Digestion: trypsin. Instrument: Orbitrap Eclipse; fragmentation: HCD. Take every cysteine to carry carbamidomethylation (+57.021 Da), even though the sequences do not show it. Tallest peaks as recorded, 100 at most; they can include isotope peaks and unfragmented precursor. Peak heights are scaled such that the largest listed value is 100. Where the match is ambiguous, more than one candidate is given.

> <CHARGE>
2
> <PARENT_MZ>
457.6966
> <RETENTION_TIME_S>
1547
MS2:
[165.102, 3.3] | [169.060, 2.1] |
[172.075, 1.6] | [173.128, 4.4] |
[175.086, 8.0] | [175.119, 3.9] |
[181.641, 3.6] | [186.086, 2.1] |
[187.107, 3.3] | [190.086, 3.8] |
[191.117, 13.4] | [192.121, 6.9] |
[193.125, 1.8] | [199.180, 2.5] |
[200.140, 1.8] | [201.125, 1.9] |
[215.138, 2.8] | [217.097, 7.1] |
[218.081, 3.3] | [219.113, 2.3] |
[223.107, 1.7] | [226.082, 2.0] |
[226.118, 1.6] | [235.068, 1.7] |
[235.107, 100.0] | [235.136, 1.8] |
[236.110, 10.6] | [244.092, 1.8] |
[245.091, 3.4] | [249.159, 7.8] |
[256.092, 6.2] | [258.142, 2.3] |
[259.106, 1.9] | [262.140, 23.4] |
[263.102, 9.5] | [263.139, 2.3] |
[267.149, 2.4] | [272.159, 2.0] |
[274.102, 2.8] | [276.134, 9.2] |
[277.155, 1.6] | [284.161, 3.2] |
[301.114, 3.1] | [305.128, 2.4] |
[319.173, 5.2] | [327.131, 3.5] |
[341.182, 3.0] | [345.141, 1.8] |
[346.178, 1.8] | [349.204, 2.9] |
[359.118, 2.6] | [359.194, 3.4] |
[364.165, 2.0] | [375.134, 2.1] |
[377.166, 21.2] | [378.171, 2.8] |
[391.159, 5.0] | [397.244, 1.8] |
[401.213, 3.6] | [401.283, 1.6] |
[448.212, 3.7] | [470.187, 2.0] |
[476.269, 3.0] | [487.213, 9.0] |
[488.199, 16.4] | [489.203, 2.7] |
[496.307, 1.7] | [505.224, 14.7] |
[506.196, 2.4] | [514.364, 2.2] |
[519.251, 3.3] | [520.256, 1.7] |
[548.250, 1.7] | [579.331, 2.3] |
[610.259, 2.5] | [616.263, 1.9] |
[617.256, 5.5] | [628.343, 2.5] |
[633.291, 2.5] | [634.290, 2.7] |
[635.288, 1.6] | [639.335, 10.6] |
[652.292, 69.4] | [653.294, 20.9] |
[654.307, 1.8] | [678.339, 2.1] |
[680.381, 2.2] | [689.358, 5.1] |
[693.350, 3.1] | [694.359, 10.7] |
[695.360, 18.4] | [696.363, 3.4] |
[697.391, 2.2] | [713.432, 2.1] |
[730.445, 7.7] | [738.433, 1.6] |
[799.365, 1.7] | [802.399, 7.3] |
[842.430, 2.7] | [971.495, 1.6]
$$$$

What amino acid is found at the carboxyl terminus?
K, lysine.

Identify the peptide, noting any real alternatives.
DFFQDDK
Conf.: very high

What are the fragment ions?
* 235.107 = a2
* 652.292 = y5
* 262.140 = y2
* 377.166 = y3
* 653.294 = y5 isotope
* 488.199 = y4-17
* 505.224 = y4
* 236.110 = a2 isotope
* 263.102 = b2
* 276.134 = int(FQ)
* 487.213 = y4-18
* 391.159 = int(FQD)
* 245.091 = b2-18
* 378.171 = y3 isotope
* 489.203 = y4-17 isotope
* 359.118 = int(QDD)
* 244.092 = int(QD)
* 799.365 = y6

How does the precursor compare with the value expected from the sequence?
Taking 457.6982 as the calculated m/z, the error equals -3.4 ppm.